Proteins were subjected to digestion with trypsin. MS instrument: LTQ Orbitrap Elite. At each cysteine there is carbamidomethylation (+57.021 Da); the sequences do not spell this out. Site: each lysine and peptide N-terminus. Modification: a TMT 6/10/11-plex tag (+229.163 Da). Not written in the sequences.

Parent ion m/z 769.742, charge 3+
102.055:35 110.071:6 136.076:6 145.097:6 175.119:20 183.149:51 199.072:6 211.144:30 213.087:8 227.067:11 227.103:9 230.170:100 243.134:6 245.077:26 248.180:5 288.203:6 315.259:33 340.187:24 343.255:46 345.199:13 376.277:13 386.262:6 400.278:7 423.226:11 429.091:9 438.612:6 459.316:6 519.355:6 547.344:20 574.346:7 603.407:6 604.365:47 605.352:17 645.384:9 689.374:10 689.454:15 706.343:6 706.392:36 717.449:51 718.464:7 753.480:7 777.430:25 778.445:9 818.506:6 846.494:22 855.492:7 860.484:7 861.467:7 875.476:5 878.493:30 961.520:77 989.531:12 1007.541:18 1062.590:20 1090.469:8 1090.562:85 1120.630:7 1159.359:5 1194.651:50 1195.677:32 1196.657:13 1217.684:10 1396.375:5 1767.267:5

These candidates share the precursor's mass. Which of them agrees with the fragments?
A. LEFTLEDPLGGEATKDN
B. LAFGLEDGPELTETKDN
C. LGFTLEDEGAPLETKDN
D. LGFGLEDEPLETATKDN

(D)

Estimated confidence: 99%
Marked peaks: tag ion = 230.170, b8 = 1090.562, b7 = 961.520, internal-PL-CO = 183.149, b5 = 717.449, b4 = 604.365, b1 = 343.255, y4 = 706.392, immonium E = 102.055, a1 = 315.259, internal-PL = 211.144, internal-ED = 245.077, y5 = 777.430, internal-EPL = 340.187, b6 = 846.494, b3 = 547.344, a5 = 689.454, internal-ED-H2O = 227.067, internal-EP = 227.103, b2 = 400.278, internal-LE = 243.134, internal-TK = 459.316